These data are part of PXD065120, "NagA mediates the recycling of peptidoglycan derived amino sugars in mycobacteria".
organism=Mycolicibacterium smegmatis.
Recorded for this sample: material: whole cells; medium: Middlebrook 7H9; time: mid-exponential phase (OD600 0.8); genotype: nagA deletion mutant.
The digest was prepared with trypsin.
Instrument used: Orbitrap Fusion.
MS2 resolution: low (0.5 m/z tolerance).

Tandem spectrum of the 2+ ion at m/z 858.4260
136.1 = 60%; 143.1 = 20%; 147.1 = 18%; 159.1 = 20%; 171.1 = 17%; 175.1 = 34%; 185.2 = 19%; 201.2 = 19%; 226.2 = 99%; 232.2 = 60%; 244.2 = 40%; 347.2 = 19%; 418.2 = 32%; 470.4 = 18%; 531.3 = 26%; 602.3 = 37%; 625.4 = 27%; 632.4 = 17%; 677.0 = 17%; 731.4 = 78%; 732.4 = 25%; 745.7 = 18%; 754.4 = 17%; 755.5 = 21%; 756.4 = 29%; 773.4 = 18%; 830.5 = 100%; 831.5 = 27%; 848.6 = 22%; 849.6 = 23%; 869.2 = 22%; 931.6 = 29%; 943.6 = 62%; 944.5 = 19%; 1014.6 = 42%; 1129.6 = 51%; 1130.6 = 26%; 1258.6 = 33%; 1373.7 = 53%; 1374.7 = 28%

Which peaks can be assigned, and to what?
y1 +R	175.1
y2 +G	232.2
y3 +D	347.2
y4 +A	418.2
y5 +L	531.3
y6 +A	602.3
y7 +E	731.4
y8 +V	830.5
y9 +L	943.6
y10 +A	1014.6
y11 +D	1129.6
y12 +E	1258.6
y13 +D	1373.7
b3 +GSV	244.2
b8	773.4
b3-18	226.2
precursor-18^2	849.6
y7 isotope	732.4
y8 isotope	831.5
y9 isotope	944.5
y11 isotope	1130.6
y13 isotope	1374.7

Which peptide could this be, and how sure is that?
1) GSVVDEDALVEALADGR, 99%

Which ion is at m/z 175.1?
The peak at m/z 175.1 is y1: the last residue (R), charge 1+.

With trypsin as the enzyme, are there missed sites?
None present.

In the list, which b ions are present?
b3 and b8.